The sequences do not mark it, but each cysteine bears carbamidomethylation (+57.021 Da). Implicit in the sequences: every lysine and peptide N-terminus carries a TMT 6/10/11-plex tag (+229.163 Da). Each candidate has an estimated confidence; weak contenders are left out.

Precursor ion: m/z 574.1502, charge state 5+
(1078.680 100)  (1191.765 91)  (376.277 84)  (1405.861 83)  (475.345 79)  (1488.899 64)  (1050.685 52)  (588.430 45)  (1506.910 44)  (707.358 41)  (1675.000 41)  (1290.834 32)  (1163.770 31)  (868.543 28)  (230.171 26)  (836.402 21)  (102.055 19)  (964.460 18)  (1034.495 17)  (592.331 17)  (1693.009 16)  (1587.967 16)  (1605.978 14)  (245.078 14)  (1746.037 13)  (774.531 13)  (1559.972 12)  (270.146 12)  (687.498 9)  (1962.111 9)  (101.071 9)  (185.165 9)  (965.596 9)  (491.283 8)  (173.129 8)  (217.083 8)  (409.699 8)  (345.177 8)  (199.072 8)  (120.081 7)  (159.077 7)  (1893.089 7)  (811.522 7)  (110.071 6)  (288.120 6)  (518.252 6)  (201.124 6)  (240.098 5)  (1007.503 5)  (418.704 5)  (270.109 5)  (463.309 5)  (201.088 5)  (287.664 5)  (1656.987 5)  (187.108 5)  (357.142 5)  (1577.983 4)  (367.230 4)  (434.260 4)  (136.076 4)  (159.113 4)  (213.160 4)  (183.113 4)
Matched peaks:
| m/z | ion |
|---|---|
| 102.055 | immonium E |
| 110.071 | immonium H |
| 159.077 | SA internal |
| 159.113 | VS-CO internal |
| 173.129 | TV-CO internal |
| 183.113 | TV-H2O internal |
| 185.165 | IV-CO internal |
| 187.108 | VS internal |
| 199.072 | DT-H2O internal |
| 201.088 | AE internal |
| 201.124 | TV internal |
| 213.160 | IV internal |
| 217.083 | DT internal |
| 230.171 | cleaved tag |
| 270.109 | SAE-H2O internal |
| 288.120 | SAE internal |
| 367.230 | b1 |
| 376.277 | y1 |
| 475.345 | y2 |
| 588.430 | y3 |
| 687.498 | y4 |
| 774.531 | y5 |
| 811.522 | b3 |
| 868.543 | b4 |
| 965.596 | b5 |
| 1050.685 | a6 |
| 1078.680 | b6 |
| 1163.770 | a7 |
| 1191.765 | b7 |
| 1290.834 | b8 |
| 1405.861 | b9 |
| 1488.899 | b10-H2O |
| 1506.910 | b10 |
| 1577.983 | a11 |
| 1587.967 | b11-H2O |
| 1605.978 | b11 |
| 1675.000 | b12-H2O |
| 1693.009 | b12 |
| 1746.037 | b13-H2O |
| 1893.089 | b14 |
| 1962.111 | b15-H2O |
Possible sequences:
  HSKGPLIVDTVSAESLSVLVK	99%
Modifications: only the fixed ones
Molecular formula: C121[13C]12H227N28[15N]3O37
Calculated monoisotopic mass: 2865.7148 Da
Error: -0.1 ppm
Matched intensity: 81%
Backbone bonds with an ion: 17 of 20

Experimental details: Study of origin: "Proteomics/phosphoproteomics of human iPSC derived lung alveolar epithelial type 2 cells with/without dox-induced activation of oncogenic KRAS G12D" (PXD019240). Sample species: Homo sapiens. Experimental condition: strain: iPSC line with NKX2-1 GFP and SFTPC tdTomato reporters; material: iPSC-derived alveolar epithelial type 2 cells; genotype: doxycycline-inducible KRAS G12D in AAVS1; extract: whole proteome; tmt mix: doxycycline vs vehicle. Proteolysis: trypsin. For these measurements the instrument was Q Exactive HF-X. These are deconvoluted peaks, so an ion of higher charge, the precursor included, can appear at its 1+ m/z.